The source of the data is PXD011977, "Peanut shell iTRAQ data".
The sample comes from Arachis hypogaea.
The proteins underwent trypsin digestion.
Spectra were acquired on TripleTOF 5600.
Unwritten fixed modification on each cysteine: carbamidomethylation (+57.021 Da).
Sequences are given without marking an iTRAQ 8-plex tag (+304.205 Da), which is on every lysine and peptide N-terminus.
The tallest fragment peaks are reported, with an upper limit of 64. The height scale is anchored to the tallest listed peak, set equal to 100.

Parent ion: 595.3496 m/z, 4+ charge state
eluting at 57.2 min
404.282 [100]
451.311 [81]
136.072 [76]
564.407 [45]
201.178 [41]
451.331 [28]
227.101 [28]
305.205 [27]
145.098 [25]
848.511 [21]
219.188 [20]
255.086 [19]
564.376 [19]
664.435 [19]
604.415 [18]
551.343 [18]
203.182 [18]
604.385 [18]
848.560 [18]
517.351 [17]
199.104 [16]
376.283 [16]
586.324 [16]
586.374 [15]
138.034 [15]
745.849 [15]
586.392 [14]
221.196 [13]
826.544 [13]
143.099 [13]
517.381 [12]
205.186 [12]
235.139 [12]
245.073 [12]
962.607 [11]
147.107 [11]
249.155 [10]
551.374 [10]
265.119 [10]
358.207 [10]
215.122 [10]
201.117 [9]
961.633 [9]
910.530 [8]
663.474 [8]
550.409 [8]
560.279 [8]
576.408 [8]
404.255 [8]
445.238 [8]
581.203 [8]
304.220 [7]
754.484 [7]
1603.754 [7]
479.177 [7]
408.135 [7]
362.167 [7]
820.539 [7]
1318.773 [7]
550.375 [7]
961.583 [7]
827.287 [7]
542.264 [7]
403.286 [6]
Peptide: VISPFLLDEYAYVLK (prob. 99%)
Mods: only the fixed ones; Molecular formula: C101[13C]14H180N22[15N]2O29; Share of listed intensity explained: 31%; Bonds covered: 8 of 14; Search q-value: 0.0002; Observed mass: 2377.369 Da
Interpreted peaks: 376.283: a1, 404.282: b1, 451.311: y1, 479.177: internal DEYA, 564.407: y2, 576.408: a3, 586.324: internal PFLLD, 586.392: b3-H2O, 663.474: y3, 826.544: y4, 848.511: b5, 961.583: b6, 1318.773: b9